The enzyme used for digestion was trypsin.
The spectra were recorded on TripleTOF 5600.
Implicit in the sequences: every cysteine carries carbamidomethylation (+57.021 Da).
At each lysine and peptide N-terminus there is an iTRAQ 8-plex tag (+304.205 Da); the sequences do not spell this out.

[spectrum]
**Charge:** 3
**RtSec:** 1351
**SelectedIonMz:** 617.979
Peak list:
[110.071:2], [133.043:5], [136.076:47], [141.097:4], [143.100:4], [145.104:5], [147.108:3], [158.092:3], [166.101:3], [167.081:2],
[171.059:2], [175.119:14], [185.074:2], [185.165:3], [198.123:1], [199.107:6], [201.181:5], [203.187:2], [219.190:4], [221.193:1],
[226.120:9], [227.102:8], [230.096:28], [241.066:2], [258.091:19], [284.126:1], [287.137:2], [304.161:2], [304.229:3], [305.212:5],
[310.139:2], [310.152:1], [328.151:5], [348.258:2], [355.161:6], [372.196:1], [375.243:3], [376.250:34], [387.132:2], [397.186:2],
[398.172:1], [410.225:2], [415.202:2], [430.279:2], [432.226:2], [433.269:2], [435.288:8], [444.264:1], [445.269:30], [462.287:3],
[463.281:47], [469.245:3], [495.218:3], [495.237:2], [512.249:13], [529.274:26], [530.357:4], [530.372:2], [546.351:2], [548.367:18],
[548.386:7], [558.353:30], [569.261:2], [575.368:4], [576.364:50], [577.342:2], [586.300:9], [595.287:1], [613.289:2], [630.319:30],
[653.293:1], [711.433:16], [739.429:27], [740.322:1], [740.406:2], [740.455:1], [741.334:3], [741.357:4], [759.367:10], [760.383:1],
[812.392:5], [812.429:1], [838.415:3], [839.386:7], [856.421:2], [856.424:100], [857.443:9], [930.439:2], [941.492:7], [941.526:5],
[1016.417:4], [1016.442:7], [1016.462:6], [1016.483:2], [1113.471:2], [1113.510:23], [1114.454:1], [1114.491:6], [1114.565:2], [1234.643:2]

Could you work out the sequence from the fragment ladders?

The 3+ precursor ion, m/z 617.979, has neutral mass 1850.915 Da.

The y series goes from the C-terminus, and its starting value is water plus a proton (19.018):
y1 175.119: +156.101 = R
y2 304.161: +129.042 = E
y3 432.226: +128.065 = Q
y4 529.274: +97.048 = P
y5 630.319: +101.045 = T
y6 759.367: +129.048 = E
y7 856.421: +97.054 = P
y8 1016.442: +160.021 = C(+57.02)
y9 1113.510: +97.068 = P
MH+ exceeds the last y ion by 738.41, corresponding to residues left unassigned

b ladder, starting at 1.007 for a proton, read from the N-terminus:
b1 376.250: +375.243 = A with the terminal +304.21
b2 463.281: +87.031 = S
b3 576.364: +113.083 = L/I
b4 739.429: +163.065 = Y

So the match is ASLYPCPETPQER, and its mass works out to 1850.914 Da. The mass differences alone cannot distinguish L from I.

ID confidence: 99%
Ions assigned: 133.043 [Imm-C(cam)], 136.076 [Imm-Y], 158.092 [y1-NH3], 175.119 [y1], 198.123 [internal PQ-CO], 199.107 [internal TP], 226.120 [internal PQ], 227.102 [internal PE], 230.096 [internal PC-CO], 258.091 [internal PC], 287.137 [y2-NH3], 304.161 [y2], 305.212 [intact tag], 310.139 [internal PET-H2O], 328.151 [internal PET], 348.258 [a1], 355.161 [internal PQE], 376.250 [b1], 387.132 [internal CPE], 432.226 [y3], 435.288 [a2], 445.269 [b2-H2O], 463.281 [b2], 512.249 [y4-NH3], 529.274 [y4], 548.367 [a3], 558.353 [b3-H2O], 576.364 [b3], 613.289 [y5-NH3], 630.319 [y5], 711.433 [a4], 739.429 [b4], 741.357 [y6-H2O], 759.367 [y6], 838.415 [y7-H2O], 839.386 [y7-NH3], 856.421 [y7], 1016.442 [y8], 1113.510 [y9]